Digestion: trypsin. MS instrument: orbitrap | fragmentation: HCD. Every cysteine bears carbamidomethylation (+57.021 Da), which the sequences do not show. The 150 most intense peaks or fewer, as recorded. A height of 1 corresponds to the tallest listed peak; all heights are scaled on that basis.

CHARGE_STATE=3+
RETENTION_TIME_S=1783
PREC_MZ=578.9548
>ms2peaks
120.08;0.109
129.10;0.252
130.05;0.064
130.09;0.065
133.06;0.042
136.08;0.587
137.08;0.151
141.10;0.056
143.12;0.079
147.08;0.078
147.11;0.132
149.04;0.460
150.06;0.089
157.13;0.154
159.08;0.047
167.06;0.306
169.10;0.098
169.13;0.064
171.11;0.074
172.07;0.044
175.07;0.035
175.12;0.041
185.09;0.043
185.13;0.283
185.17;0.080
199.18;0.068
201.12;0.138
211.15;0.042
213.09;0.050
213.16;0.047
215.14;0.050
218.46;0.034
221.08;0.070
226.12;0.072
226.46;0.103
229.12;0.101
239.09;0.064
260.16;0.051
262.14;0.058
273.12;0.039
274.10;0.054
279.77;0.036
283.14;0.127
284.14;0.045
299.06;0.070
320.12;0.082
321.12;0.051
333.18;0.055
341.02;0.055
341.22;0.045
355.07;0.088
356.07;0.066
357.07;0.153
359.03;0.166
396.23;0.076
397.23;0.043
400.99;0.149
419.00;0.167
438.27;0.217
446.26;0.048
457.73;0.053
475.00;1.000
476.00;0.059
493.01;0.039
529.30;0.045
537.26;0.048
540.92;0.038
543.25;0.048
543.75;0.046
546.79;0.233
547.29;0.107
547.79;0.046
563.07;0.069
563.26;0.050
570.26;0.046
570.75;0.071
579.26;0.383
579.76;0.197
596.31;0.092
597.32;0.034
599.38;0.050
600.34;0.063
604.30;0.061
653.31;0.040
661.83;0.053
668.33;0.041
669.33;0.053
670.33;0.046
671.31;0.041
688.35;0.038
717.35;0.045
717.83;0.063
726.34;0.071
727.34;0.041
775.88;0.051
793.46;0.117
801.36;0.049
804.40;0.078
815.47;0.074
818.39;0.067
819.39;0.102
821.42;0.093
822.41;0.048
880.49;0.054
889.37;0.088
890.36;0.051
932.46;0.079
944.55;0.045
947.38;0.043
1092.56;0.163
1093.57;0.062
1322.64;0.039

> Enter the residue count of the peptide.
The peptide has 16 residues.

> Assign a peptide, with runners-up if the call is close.
  IAVEDDPDSPHLLADK	confident

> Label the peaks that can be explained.
129.10 [y1-H2O]; 130.09 [y1-NH3]; 147.11 [y1]; 157.13 [a2]; 185.13 [b2]; 262.14 [y2]; 333.18 [y3]; 446.26 [y4]; 546.79 [y10²⁺]; 547.29 [y10²⁺ iso1]; 547.79 [y10²⁺ iso2]; 604.30 [y11²⁺]; 717.83 [y13-NH3²⁺]; 726.34 [y13²⁺]; 775.88 [y14²⁺]; 793.46 [y7]; 880.49 [y8]; 1092.56 [y10]; 1093.57 [y10 iso1]; 1322.64 [y12]

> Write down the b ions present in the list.
b2.

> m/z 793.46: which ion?
The peak at m/z 793.46 is y7: the last 7 residues (PHLLADK), charge 1+.